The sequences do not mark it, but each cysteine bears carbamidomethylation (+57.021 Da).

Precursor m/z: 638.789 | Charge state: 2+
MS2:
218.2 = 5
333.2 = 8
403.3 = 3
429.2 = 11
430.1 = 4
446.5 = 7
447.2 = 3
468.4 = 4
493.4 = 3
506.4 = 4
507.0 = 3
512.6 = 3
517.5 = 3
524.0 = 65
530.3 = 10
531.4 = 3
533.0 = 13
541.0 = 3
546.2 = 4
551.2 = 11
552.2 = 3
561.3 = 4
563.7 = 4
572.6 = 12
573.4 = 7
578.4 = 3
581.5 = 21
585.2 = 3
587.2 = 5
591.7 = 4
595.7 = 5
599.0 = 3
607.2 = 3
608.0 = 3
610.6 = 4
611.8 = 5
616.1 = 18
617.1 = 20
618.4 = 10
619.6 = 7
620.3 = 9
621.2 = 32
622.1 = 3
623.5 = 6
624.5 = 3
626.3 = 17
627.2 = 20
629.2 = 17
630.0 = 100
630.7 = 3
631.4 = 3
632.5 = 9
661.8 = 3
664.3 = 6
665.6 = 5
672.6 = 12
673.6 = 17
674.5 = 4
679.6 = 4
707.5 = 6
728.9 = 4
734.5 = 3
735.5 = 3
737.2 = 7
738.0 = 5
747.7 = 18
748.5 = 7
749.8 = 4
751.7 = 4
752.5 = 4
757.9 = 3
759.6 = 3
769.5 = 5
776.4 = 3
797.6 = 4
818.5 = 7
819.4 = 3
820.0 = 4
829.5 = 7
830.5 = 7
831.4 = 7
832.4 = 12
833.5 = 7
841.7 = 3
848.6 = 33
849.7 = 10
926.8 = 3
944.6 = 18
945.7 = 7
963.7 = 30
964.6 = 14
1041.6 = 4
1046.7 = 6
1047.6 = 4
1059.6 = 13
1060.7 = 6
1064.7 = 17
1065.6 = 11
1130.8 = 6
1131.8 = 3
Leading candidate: DPTDTDWLDAK
Confidence in the match: near certain
Molecular formula: C55H81N13O22
Calculated mass: 1275.5619 Da
Measured neutral mass: 1275.563 Da
Order not fixed by the main ion series: A10-K11
Labelled peaks: y3 (333.2) | y4 (446.5) | y5 (632.5) | y6 (747.7) | y7 (848.6) | y8 (963.7) | y9 (1064.7) | y9++ (533.0) | y10++ (581.5) | b5 (530.3) | b7 (831.4) | b8 (944.6) | b9 (1059.6) | y7-H2O (830.5) | y9-H2O (1046.7) | y9-H2O++ (524.0) | y10-H2O++ (572.6) | b9-H2O (1041.6) | precursor-H2O++ (630.0) | b5 isotope (531.4) | y6 isotope (748.5) | y7 isotope (849.7) | y8 isotope (964.6) | b9 isotope (1060.7) | y9 isotope (1065.6)

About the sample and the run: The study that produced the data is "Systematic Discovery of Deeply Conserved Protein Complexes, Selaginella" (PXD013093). organism=Selaginella moellendorffii. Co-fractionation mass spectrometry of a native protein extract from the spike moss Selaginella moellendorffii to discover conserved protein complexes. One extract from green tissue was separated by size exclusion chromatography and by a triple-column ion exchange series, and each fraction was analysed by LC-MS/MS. Proteolysis: trypsin. Spectrometer: Orbitrap Fusion Lumos. Expect fragment mass errors of up to 0.5 m/z.